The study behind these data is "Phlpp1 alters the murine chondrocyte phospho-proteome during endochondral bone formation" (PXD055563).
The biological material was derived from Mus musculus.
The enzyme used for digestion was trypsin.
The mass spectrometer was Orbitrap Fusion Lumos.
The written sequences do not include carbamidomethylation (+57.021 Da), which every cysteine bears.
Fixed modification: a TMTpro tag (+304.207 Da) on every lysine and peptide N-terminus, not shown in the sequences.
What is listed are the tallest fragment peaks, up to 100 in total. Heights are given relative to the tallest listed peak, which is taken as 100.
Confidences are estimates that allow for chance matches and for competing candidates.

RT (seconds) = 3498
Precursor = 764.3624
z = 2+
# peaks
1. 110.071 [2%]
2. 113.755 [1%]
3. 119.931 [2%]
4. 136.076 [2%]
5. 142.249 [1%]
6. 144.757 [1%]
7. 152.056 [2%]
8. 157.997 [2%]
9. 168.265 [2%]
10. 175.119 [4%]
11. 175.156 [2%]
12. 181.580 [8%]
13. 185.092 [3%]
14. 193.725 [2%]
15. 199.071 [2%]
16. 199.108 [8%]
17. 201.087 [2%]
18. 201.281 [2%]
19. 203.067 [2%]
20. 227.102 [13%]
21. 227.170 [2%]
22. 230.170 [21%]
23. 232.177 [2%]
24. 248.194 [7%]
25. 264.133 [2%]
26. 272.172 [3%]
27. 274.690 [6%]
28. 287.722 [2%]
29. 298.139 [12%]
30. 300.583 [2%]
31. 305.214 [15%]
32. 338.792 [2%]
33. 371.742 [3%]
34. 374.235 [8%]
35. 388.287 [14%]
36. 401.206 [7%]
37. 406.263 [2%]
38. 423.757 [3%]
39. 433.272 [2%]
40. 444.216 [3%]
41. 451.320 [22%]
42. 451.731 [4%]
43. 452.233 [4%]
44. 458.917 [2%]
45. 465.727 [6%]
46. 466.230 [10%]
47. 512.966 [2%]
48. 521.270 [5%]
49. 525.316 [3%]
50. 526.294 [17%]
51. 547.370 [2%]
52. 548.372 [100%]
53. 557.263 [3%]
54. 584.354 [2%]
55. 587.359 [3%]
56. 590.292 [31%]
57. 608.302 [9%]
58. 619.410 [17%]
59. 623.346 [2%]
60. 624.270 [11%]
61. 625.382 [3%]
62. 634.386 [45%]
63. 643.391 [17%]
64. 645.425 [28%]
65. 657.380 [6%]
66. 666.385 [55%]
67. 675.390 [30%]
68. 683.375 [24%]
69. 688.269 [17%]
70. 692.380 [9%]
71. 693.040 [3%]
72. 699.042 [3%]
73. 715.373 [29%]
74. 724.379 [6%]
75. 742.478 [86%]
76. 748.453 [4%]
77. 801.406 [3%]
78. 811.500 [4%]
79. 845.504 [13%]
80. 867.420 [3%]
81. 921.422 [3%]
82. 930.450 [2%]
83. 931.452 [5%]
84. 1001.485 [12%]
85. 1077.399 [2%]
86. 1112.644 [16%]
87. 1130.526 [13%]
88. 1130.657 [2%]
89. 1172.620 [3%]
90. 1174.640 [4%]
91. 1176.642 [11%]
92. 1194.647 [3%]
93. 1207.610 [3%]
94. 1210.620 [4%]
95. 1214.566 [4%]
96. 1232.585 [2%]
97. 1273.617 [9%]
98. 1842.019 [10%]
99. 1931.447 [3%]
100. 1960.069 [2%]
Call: S[+79.9663]M[+15.9949]S[+79.9663]PPPK, almost certain, 99%
Modified residues: phosphorylation on S1, oxidation on M2 and phosphorylation on S3 | Molecular formula: C48[13C]14H106N10[15N]4O23P2S | Protein: Serine/arginine-rich splicing factor 6 (Srsf6, Q3TWW8) | Protein's organism: Mus musculus
Identified fragments: 305.21 (tag ion), 371.74 (y4^2), 444.22 (a1), 451.32 (y1), 521.27 (b2-H3PO4), 548.37 (y2), 645.43 (y3), 688.27 (b3-H3PO4), 715.37 (prec-H3PO4^2), 742.48 (y4), 811.50 (y5-H3PO4), 1077.40 (b6)